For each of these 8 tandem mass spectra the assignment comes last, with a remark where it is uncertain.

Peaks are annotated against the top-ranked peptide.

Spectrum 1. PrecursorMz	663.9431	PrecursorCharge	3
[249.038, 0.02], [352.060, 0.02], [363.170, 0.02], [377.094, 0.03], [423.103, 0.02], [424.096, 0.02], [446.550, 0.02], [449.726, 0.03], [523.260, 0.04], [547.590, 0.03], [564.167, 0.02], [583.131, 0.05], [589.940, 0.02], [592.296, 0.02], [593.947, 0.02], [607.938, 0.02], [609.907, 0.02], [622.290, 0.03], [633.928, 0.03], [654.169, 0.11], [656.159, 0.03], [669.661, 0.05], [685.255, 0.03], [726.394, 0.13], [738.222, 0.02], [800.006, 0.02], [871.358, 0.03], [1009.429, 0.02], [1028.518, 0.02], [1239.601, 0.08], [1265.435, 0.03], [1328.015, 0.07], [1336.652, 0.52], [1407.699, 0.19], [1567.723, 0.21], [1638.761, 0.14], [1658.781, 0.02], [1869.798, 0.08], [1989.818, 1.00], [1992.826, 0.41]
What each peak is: {"y7": 726.394, "y9++": 449.726, "y10++": 523.260, "y12": 1239.601, "y13": 1336.652, "y14": 1407.699, "y15": 1567.723, "y16": 1638.761, "y17+++": 589.940, "b2": 352.060, "b3": 423.103, "b4": 583.131, "b5": 654.169, "precursor": 1989.818}
Candidate: C(cys)EAC(cam)APGHFGDPSRPGGR
Match probability: 40%
Alternative assignments: something else - 60%

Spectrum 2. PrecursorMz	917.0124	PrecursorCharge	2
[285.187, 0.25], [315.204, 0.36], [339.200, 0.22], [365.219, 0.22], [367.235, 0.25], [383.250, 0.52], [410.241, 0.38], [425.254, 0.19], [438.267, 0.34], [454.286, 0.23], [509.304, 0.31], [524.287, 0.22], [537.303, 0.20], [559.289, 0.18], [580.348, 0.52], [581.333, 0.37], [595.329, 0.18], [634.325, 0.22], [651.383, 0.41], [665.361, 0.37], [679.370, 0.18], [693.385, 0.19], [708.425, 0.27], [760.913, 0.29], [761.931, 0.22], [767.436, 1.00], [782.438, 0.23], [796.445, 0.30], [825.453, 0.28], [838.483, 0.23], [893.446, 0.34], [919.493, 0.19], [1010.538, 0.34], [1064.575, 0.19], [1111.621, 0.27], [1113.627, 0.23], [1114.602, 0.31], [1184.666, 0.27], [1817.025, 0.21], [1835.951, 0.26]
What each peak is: {"y3": 315.204, "y9": 767.436, "y10": 838.483, "y13": 1111.621, "y18++": 760.913, "y19++": 796.445, "b5": 410.241, "b6": 509.304, "b7": 580.348, "b8": 651.383}
Candidate: VAAAPVAAATTAAPAAAAAPAK
Match probability: 90%
Protein's organism: Homo sapiens

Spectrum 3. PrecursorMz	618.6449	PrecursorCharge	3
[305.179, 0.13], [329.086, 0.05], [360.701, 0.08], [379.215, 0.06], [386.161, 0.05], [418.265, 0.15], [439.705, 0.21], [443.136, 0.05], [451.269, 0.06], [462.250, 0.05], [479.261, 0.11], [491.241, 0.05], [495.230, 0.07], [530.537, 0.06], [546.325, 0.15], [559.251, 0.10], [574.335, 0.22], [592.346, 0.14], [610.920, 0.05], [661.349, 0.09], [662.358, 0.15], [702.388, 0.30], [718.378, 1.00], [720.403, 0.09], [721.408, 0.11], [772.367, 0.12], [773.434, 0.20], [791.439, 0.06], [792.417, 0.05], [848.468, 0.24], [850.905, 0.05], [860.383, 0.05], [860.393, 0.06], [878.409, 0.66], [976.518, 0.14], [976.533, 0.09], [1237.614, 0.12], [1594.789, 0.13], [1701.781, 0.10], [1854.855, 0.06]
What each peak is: {"y3": 305.179, "y4": 418.265, "y5": 546.325, "y6": 661.349, "y7": 718.378, "y8": 878.409, "y8++": 439.705, "b4": 479.261, "b5": 592.346, "b6": 720.403, "b6++": 360.701, "b7": 791.439, "b8": 848.468, "b9": 976.518, "y8-H2O": 860.393, "y11-NH3++": 559.251, "b5-H2O": 574.335, "b6-H2O": 702.388, "b7-H2O": 773.434, "a4": 451.269}
Candidate: EIVHIQAGQC(cam)GN(deam)QIGTK
Match probability: 95%
Protein's organism: Homo sapiens

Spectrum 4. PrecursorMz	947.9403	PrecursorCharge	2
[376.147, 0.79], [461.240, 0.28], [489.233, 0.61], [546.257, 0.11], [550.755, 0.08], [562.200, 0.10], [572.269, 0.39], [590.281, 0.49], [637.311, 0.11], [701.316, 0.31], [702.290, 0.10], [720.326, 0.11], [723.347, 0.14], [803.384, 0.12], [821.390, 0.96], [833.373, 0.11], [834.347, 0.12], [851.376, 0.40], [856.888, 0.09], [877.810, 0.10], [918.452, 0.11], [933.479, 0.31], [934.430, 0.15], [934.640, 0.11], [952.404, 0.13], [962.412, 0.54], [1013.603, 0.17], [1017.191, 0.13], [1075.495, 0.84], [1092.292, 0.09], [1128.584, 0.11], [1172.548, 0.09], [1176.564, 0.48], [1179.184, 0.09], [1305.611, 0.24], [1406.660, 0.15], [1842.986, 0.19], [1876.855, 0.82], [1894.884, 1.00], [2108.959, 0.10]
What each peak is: {"y6": 723.347, "y8": 933.479, "y10": 1176.564, "y11": 1305.611, "y12": 1406.660, "b3": 376.147, "b4": 489.233, "b5": 590.281, "b7": 834.347, "b8": 962.412, "b9": 1075.495, "b10": 1172.548, "b5-H2O": 572.269, "b6-H2O": 701.316, "a4": 461.240, "precursor": 1894.884}
Candidate: (+26)-YADLTEDQLPSC(cam)ESLK
Match probability: 90%
Protein's organism: Homo sapiens

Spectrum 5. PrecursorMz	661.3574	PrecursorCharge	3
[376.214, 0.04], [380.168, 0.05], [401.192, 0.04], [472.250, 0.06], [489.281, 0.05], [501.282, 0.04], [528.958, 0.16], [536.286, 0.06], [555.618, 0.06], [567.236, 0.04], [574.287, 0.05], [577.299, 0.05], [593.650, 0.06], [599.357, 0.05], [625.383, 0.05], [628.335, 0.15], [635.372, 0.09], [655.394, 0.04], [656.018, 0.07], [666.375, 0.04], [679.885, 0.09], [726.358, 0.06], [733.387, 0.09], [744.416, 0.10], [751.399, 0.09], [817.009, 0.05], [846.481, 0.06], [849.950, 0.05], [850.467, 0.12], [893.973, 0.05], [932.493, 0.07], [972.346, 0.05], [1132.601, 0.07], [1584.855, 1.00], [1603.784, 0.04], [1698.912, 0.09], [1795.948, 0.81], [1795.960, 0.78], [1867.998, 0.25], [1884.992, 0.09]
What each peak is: {"y4": 489.281, "y8": 932.493, "y10": 1132.601, "y12++": 679.885, "y13++": 744.416, "y14": 1584.855, "y15": 1698.912, "y15++": 849.950, "y16": 1795.960, "y17+++": 628.335, "b8": 850.467, "y4-NH3": 472.250, "y7-H2O++": 401.192}
Candidate: VSPNPELLSLLQN(deam)SEGKR
Match probability: 40%
Alternative assignments: VSPNPELLSLLQ(deam)NSEGKR - 35%; something else - 25%
The peaks do not settle the modification site.

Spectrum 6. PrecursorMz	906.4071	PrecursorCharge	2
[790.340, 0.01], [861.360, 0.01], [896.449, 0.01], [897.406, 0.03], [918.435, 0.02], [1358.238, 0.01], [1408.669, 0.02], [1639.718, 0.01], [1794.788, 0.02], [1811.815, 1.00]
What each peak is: {"y10": 918.435, "y15": 1408.669, "y17": 1639.718, "precursor-H2O++": 897.406, "precursor": 1811.815}
Candidate: ATC(cam)APQHGAPGPGPADASK + a sodium ion in place of a proton (+21.982 Da) (site open)
Match probability: 40%
Alternative assignments: something else - 60%

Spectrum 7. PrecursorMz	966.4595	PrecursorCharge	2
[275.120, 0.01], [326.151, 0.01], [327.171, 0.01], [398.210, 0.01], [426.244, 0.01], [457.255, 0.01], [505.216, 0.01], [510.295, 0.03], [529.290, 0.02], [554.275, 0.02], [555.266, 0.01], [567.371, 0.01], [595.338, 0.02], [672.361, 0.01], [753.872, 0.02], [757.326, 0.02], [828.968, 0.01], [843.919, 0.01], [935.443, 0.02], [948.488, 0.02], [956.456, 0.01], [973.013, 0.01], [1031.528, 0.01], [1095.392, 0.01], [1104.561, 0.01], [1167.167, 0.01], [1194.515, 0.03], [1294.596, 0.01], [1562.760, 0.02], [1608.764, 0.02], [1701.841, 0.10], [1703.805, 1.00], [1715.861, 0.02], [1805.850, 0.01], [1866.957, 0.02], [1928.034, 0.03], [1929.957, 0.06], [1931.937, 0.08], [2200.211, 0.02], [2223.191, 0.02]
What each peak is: -
Candidate: none found

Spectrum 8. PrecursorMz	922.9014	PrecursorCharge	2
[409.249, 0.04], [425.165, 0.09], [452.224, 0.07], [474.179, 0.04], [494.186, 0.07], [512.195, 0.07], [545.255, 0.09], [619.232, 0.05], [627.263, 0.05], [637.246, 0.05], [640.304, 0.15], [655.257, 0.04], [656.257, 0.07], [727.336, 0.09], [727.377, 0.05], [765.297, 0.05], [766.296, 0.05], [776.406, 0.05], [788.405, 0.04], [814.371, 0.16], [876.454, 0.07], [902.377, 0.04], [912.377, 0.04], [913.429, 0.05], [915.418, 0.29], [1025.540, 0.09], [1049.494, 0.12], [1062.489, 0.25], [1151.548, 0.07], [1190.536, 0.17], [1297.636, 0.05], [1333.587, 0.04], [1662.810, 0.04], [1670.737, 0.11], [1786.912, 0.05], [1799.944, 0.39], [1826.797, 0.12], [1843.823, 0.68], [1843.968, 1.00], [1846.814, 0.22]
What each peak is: {"y8": 727.336, "y9": 814.371, "y16": 1670.737, "b4": 425.165, "b8": 902.377}
Candidate: SSSYFKDSESAD(-h2o)AGGAQR
Match probability: 35%
Alternative assignments: something else - 65%

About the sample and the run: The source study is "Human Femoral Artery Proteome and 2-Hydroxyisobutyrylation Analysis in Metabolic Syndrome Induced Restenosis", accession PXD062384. The biological material was derived from Homo sapiens. The peptides come from proteins digested with trypsin. Mass spectrometer: timsTOF Pro. Note that fragments of known charge are reported as if singly charged.